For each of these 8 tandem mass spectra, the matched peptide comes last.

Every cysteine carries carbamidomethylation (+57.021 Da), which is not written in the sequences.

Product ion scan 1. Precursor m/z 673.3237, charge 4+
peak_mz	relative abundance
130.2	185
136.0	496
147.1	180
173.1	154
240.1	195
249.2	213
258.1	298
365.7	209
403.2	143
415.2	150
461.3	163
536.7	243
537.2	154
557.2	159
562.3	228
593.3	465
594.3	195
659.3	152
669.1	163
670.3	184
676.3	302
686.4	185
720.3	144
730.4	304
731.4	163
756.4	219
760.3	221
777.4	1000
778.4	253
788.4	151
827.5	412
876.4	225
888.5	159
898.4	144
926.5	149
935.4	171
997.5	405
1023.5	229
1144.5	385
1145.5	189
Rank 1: QEYITGNFHIVEDAEDVHFAVEK 90%
Chemical formula: C121H176N30O40; Bonds covered: 5 of 22
Peak labels:
imm(Y): 136.0
y1: 147.1
b2-H2O: 240.1
b2: 258.1
y6++: 365.7
b3-H2O: 403.2
y5: 593.3
y5 iso1: 594.3
precursor-H2O++++: 669.1
y6: 730.4
y6 iso1: 731.4
b7-H2O: 788.4
y8-H2O: 926.5
b8-H2O: 935.4
y10: 1144.5
y10 iso1: 1145.5

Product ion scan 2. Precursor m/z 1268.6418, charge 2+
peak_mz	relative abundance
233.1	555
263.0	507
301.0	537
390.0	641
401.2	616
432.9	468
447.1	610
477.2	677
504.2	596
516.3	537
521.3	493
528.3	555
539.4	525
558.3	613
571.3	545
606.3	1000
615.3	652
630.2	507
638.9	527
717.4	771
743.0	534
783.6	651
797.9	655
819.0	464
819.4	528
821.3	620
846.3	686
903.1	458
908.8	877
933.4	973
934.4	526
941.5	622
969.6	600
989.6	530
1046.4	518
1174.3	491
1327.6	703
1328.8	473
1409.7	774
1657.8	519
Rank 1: NQFLETFSELPAIISGFFGQYK 90%
Chemical formula: C121H174N26O34; Bonds covered: 5 of 21
Peak labels:
b3: 390.0
y4-H2O: 477.2
y7: 846.3
y8: 933.4
y8 iso1: 934.4
y9: 1046.4
y12: 1327.6
y12 iso1: 1328.8

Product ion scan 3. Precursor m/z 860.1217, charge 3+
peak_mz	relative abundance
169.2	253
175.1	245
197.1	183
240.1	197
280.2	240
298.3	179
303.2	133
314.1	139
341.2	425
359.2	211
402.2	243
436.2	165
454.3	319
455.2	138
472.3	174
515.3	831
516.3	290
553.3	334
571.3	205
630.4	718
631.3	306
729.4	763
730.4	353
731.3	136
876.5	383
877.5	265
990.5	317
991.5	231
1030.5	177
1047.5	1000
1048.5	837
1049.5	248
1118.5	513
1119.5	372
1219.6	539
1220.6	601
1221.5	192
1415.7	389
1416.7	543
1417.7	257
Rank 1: GSLTLVVDGYSAPVTAGNFVDLVQR 99%
Chemical formula: C115H184N30O37; Bonds covered: 15 of 24
Peak labels:
y1: 175.1
b3-H2O: 240.1
y2: 303.2
b4-H2O: 341.2
b4: 359.2
y3: 402.2
b5-H2O: 454.3
b5: 472.3
y4: 515.3
y4 iso1: 516.3
b6-H2O: 553.3
b6: 571.3
y5: 630.4
y5 iso1: 631.3
y6: 729.4
y6 iso1: 730.4
y7: 876.5
y7 iso1: 877.5
y8: 990.5
y8 iso1: 991.5
y9-NH3: 1030.5
y9: 1047.5
y9 iso1: 1048.5
y10: 1118.5
y10 iso1: 1119.5
y11: 1219.6
y13: 1415.7

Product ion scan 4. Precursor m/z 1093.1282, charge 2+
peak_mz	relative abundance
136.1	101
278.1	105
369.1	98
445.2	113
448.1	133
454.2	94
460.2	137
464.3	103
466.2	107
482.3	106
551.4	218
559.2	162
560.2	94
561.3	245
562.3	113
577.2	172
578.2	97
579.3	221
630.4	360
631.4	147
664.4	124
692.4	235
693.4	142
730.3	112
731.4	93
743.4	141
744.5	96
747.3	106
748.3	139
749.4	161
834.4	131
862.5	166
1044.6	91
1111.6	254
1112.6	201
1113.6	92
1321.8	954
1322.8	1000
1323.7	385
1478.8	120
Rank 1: ETYNSLGVPIGPTLIGISILK 90%
Chemical formula: C101H169N23O30; Bonds covered: 5 of 20
Peak labels:
imm(Y): 136.1
y4: 460.2
b5-H2O: 577.2
y6: 630.4
y6 iso1: 631.4
y7: 743.4
b7-H2O: 747.3
b7-NH3: 748.3
y11: 1111.6
y11 iso1: 1112.6
y13: 1321.8

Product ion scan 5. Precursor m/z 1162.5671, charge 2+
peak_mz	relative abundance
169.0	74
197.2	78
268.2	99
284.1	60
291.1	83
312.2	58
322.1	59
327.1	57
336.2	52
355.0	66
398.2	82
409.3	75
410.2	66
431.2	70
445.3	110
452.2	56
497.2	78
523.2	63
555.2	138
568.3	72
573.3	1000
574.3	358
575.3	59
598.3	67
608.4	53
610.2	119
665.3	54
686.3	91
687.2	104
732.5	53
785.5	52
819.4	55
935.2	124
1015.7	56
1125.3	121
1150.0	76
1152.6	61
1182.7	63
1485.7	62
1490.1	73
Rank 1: NDPVALACLDYGYSVIPGQSGK 90%
Chemical formula: C102H158N26O34S; Bonds covered: 7 of 21
Peak labels:
y3: 291.1
b3: 327.1
a4: 398.2
b5: 497.2
y6-H2O: 555.2
y6: 573.3
y6 iso1: 574.3
b6: 610.2
y7: 686.3
y8: 785.5

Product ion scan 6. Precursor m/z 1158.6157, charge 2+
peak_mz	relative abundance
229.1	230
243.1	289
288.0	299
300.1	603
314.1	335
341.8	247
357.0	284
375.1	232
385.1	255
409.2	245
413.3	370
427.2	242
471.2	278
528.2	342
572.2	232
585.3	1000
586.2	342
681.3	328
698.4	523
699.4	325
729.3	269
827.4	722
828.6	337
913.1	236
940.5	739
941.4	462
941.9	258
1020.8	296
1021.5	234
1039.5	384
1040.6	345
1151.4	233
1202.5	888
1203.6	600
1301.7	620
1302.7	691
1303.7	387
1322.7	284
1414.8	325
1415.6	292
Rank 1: VEALLDCTIVYVLEIGGPAAGR 99%
Chemical formula: C103H170N26O32S; Bonds covered: 13 of 21
Peak labels:
b2: 229.1
b3: 300.1
a4: 385.1
b4: 413.3
y5: 471.2
y6: 528.2
y7: 585.3
y7 iso1: 586.2
y8-NH3: 681.3
y8: 698.4
y9: 827.4
y9 iso1: 828.6
y10: 940.5
y10 iso1: 941.4
y11-H2O: 1021.5
y11: 1039.5
y12: 1202.5
y12 iso1: 1203.6
y13: 1301.7
y14: 1414.8
y14 iso1: 1415.6

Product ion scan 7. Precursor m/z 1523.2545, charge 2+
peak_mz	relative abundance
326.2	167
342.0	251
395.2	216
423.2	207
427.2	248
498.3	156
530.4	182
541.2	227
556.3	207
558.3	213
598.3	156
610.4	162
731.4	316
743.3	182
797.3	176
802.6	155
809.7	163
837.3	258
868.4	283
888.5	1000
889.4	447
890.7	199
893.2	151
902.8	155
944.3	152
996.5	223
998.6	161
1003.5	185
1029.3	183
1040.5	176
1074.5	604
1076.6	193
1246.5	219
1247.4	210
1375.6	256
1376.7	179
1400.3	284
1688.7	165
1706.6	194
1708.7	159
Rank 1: VILNTNDTWLGLSNEEGDADGTSIELLR 90%
Chemical formula: C130H209N35O49; Bonds covered: 8 of 27
Peak labels:
b3: 326.2
b4-NH3: 423.2
y4: 530.4
b5: 541.2
y8: 888.5
y8 iso1: 889.4
y9: 1003.5
b9-NH3: 1040.5
y10: 1074.5
y12: 1246.5
y12 iso1: 1247.4
y13: 1375.6
y13 iso1: 1376.7
y16-NH3: 1688.7

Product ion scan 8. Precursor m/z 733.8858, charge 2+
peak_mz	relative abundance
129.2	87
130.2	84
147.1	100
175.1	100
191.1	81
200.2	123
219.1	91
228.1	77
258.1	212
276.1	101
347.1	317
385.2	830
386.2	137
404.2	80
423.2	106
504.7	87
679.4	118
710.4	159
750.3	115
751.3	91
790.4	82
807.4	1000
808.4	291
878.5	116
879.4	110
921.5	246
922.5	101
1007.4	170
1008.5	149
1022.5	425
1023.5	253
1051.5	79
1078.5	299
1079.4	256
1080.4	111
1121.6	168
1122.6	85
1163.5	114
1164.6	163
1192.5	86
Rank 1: DRFLFAQEAIEK 98%
Chemical formula: C67H103N17O20; Bonds covered: 7 of 11
Peak labels:
y1: 147.1
y2-H2O: 258.1
y2: 276.1
b5: 679.4
b6: 750.3
b7: 878.5
b8: 1007.4
b9: 1078.5
b9 iso1: 1079.4

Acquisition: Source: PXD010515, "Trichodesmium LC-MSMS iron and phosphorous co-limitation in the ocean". Species of origin: Trichodesmium erythraeum IMS101. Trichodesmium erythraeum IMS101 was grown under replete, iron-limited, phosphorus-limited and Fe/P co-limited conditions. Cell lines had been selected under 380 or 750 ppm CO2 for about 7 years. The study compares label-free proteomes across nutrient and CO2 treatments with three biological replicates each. Conditions of this sample: strain: IMS101. Peptides were produced with trypsin as the protease. These spectra were measured on Orbitrap Fusion. Fragment m/z values are accurate only to about 0.5.